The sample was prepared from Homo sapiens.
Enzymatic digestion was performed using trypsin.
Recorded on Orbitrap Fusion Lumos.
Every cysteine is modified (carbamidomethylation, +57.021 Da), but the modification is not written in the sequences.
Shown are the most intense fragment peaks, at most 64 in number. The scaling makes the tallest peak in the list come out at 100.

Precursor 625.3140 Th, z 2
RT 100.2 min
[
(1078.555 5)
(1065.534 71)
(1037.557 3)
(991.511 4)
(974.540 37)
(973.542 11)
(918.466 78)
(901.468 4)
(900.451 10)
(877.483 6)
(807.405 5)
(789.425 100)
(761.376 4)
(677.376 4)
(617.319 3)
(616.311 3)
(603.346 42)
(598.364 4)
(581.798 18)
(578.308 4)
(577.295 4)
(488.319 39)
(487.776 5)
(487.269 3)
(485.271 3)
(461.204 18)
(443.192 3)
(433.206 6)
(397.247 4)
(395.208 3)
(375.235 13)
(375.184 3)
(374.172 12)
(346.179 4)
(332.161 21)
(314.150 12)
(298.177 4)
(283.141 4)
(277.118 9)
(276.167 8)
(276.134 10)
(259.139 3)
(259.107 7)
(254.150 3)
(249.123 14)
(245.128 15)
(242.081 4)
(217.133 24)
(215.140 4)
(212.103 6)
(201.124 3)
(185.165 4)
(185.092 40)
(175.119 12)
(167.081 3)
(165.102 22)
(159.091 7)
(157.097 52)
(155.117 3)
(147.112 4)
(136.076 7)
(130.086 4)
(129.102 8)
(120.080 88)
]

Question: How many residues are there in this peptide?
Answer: 10 amino acid residues.

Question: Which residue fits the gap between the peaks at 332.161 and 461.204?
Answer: Between the peaks lies a gap of 129.043, matching glutamate (E), for which the residue mass is 129.043.

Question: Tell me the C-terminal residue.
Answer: R, arginine.

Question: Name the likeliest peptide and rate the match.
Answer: SPFEWDIVTR
Match confidence: near certain, 99%

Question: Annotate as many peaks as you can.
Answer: y1+ (175.119) | y2+ (276.167) | y3+ (375.235) | y4+ (488.319) | y5+ (603.346) | y6+ (789.425) | y7+ (918.466) | y8+ (1065.534) | y9++ (581.798) | b2+ (185.092) | b3+ (332.161) | b4+ (461.204) | y2-NH3+ (259.139) | y7-H2O+ (900.451) | b2-H2O+ (167.081) | b3-H2O+ (314.150) | b4-H2O+ (443.192) | a2+ (157.097) | a4+ (433.206) | prec-H2O++ (616.311) | internal VT (201.124) | internal PF-CO (217.133) | internal PF (245.128) | internal FE-CO (249.123) | internal FE-H2O (259.107) | internal FE (277.118) | internal PFE (374.172) | immonium F (120.080) | immonium W (159.091)

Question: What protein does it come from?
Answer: ATP-binding cassette sub-family A member 2 (ABCA2, Q9BZC7), residues 1981 to 1990.

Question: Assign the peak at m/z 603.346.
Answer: m/z 603.346, ion y5+, the last 5 residues (DIVTR), charge 1+.

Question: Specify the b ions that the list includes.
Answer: b2, b3 and b4.